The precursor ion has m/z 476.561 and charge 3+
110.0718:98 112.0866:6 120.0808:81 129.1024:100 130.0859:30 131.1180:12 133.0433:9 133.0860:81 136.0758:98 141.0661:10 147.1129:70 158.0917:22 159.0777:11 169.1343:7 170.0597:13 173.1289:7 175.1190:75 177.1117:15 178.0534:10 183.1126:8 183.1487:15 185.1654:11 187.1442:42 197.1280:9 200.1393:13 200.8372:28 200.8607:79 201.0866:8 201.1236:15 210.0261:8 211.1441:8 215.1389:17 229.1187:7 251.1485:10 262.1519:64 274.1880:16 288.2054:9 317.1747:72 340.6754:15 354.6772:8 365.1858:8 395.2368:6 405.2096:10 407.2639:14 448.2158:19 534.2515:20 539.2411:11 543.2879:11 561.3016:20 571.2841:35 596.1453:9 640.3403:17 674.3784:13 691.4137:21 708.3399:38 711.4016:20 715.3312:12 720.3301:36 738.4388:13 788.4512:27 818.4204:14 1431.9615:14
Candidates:
  ADRVEHWETER [0.99]
Mods: none
Formula: C60H90N20O21
Monoisotopic mass: 1426.6589 Da
Share of listed intensity explained: 23%
Cleavages seen: 5 of 10
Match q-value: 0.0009
Source protein: Phosphotransferase (LOC408818, A0A7M7M0H8)
Protein's organism: Apis mellifera
Fragment ions: 110.0718 = Imm-H; 112.0866 = Imm-R-17; 158.0917 = y1-17; 159.0777 = a2; 175.1190 = y1; 354.6772 = b6(2+); 405.2096 = y3; 534.2515 = y4; 543.2879 = a5; 571.2841 = b5; 708.3399 = b6; 720.3301 = y5

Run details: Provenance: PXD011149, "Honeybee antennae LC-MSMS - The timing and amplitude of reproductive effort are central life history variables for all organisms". Taxonomy: Apis mellifera. Enzyme used for proteolysis: trypsin. The peptides were measured on Q Exactive.